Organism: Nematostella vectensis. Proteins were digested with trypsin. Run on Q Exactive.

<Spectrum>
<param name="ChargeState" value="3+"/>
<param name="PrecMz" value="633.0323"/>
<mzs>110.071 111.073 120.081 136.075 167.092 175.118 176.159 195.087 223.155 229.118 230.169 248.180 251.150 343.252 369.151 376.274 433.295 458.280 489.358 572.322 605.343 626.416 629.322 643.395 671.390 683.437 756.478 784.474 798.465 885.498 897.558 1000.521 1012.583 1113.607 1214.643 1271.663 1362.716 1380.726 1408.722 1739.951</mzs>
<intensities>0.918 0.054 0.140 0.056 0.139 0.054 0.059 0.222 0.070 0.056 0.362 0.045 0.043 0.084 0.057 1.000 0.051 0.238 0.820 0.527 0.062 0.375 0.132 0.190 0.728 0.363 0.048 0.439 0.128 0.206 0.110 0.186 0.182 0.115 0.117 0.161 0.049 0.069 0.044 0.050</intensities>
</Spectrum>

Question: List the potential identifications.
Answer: [TMT6plex]-LDNVLLDSDGHIK[TMT6plex]
ID confidence: almost certain, 99%

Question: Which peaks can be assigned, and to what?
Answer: immonium H (110.071), immonium H iso1 (111.073), GH-CO internal (167.092), GH internal (195.087), HI-CO internal (223.155), LD internal (229.118), cleaved tag (230.169), HI internal (251.150), b1 (343.252), y1 (376.274), b2 (458.280), y2 (489.358), b3 (572.322), y3 (626.416), a4 (643.395), b4 (671.390), y4 (683.437), a5 (756.478), b5 (784.474), y5 (798.465), y6 (885.498), b6 (897.558), y7 (1000.521), b7 (1012.583), y8 (1113.607), b9 (1214.643), b10 (1271.663), a11 (1380.726), b11 (1408.722)

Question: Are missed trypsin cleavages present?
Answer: None present.

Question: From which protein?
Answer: Protein kinase C (NEMVEDRAFT_v1g202173, A7RU22), residues 349 to 361 (shared; other genes: 1).

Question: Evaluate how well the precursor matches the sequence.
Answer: The m/z should be 633.0314 in theory, so the error is +1.5 ppm.

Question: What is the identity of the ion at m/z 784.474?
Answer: The peak at m/z 784.474 comes from b5, that is, the first 5 residues (LDNVL), charge 1+.